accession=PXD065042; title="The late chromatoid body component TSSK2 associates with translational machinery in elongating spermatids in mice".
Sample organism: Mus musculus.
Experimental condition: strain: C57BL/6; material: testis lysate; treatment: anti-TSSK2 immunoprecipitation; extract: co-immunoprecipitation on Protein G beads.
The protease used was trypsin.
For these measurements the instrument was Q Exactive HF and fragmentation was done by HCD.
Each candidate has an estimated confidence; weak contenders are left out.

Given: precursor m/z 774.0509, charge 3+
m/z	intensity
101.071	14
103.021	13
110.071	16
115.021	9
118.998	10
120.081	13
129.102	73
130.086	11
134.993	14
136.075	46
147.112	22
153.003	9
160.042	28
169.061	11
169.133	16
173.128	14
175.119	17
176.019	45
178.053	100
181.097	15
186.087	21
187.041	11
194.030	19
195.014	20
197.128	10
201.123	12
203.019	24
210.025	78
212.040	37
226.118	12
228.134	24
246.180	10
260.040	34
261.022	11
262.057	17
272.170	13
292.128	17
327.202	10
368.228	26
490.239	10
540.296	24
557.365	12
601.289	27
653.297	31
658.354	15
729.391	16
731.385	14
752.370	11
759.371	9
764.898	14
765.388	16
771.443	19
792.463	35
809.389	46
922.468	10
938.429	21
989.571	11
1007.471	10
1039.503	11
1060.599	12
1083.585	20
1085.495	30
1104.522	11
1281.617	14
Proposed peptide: GQTTGKGPPQSPVFEGVYNNSR (prob. 90%)
Mods: none; Chemical formula: C100H154N30O34; Calculated monoisotopic mass: 2319.1244 Da; Protein match: Ataxin-2-like protein (Atxn2l, Q7TQH0); Residues: 99-120; Protein's organism: Mus musculus; Observed mass: 2319.131 Da; Residues the ladder does not order: G1-Q2, T3-S11, P12-V13, N19-S21
What each peak is:
101.071	14	imm. Q
103.021	13	unassigned
110.071	16	unassigned
115.021	9	unassigned
118.998	10	unassigned
120.081	13	imm. F
129.102	73	unassigned
130.086	11	unassigned
134.993	14	unassigned
136.075	46	imm. Y
147.112	22	unassigned
153.003	9	unassigned
160.042	28	unassigned
169.061	11	b2-NH3
169.133	16	unassigned
173.128	14	unassigned
175.119	17	y1
176.019	45	unassigned
178.053	100	unassigned
181.097	15	unassigned
186.087	21	b2
187.041	11	unassigned
194.030	19	unassigned
195.014	20	unassigned
197.128	10	unassigned
201.123	12	unassigned
203.019	24	unassigned
210.025	78	unassigned
212.040	37	unassigned
226.118	12	unassigned
228.134	24	unassigned
246.180	10	unassigned
260.040	34	unassigned
261.022	11	unassigned
262.057	17	unassigned
272.170	13	unassigned
292.128	17	unassigned
327.202	10	unassigned
368.228	26	unassigned
490.239	10	y4
540.296	24	unassigned
557.365	12	unassigned
601.289	27	unassigned
653.297	31	y5
658.354	15	unassigned
729.391	16	unassigned
731.385	14	unassigned
752.370	11	y6
759.371	9	unassigned
764.898	14	unassigned
765.388	16	unassigned
771.443	19	unassigned
792.463	35	unassigned
809.389	46	y7
922.468	10	unassigned
938.429	21	y8
989.571	11	unassigned
1007.471	10	unassigned
1039.503	11	b11
1060.599	12	unassigned
1083.585	20	unassigned
1085.495	30	y9
1104.522	11	unassigned
1281.617	14	y11